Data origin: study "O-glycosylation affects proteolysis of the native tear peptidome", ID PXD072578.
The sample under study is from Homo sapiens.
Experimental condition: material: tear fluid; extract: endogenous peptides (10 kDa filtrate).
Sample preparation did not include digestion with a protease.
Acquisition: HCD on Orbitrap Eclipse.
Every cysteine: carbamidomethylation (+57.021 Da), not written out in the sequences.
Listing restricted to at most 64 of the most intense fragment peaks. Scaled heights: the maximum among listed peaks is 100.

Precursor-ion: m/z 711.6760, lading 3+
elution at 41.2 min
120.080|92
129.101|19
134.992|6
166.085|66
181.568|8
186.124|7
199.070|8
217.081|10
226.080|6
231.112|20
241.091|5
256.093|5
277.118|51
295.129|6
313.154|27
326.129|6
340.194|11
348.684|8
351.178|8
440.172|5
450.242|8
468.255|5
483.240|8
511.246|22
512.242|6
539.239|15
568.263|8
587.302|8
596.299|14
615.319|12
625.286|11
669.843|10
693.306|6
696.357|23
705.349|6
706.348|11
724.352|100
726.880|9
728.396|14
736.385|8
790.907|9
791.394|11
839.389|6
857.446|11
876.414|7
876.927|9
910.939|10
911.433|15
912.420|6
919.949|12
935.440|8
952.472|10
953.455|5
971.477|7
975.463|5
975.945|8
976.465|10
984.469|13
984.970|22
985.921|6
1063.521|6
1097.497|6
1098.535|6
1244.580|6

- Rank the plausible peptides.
  GKGMHGGVPGGKQFIENGSEF
Assignment confidence: very high

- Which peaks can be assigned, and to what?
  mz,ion
120.080,imm(F)
166.085,y1
186.124,b2
199.070,int. SE-H2O
217.081,int. SE
277.118,y2-H2O
295.129,y2
326.129,int. GMH
340.194,int. PGGK
351.178,int. HGGV
468.255,int. PGGKQ
511.246,b5
568.263,b6
587.302,b13-H2O^2
596.299,b13^2
615.319,int. PGGKQF
625.286,b7
669.843,b14^2
696.357,a8
705.349,y13^2
706.348,b8-H2O
724.352,b8
790.907,b16^2
910.939,b19-H2O^2
911.433,b19-NH3^2
919.949,b19^2
935.440,b11
975.463,b20-H2O^2
975.945,b20-NH3^2
984.469,b20^2
984.970,b20^2+i

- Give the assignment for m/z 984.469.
  That's b20^2 at m/z 984.469, in other words the first 20 residues (GKGMHGGVPGGKQFIENGSE), charge 2+.

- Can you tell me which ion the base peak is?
  The peak at m/z 724.352 is the ion b8, which here means the first 8 residues (GKGMHGGV), charge 1+.

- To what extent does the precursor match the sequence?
  From the calculated m/z, 711.6776, an error of -2.2 ppm follows.